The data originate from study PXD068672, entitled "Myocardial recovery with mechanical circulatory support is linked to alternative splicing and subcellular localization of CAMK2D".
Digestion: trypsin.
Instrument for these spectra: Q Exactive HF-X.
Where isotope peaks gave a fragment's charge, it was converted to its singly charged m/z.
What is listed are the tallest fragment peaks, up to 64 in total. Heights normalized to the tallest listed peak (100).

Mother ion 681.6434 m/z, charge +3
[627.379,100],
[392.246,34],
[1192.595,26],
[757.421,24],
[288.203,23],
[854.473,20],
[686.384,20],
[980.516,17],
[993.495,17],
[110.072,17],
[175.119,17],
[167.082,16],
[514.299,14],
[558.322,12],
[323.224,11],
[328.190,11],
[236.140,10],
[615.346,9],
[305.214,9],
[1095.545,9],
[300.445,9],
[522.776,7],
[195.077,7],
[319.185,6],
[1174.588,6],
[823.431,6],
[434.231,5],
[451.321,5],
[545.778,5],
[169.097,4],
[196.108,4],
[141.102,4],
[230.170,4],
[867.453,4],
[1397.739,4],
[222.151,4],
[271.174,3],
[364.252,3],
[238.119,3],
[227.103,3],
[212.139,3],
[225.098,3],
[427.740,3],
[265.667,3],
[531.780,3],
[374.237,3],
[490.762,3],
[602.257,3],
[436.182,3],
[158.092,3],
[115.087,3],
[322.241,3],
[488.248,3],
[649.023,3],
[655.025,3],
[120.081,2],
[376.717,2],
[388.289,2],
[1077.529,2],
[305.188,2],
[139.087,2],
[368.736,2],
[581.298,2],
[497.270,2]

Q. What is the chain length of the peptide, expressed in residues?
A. The peptide has 16 residues.

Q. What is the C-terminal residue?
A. Arginine [R].

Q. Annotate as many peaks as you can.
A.
- 392.25: b1
- 1192.60: y12-H3PO4
- 757.42: y7
- 288.20: y2
- 854.47: y8
- 686.38: y6
- 980.52: y10-H3PO4
- 175.12: y1
- 514.30: y4
- 558.32: b3-H3PO4
- 615.35: y5
- 305.21: intact tag
- 1095.55: y11-H3PO4
- 169.10: int(PA)
- 141.10: int(PA-CO)
- 867.45: b6-H3PO4
- 271.17: y2-NH3
- 364.25: a1
- 227.10: int(PE)
- 427.74: y8^2+
- 490.76: y10-H3PO4^2+
- 158.09: y1-NH3
- 497.27: y4-NH3

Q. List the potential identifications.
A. [+304.2071]-SPS[+79.9663]PPDGS[+79.9663]PAATPEIR
Conf.: 0.95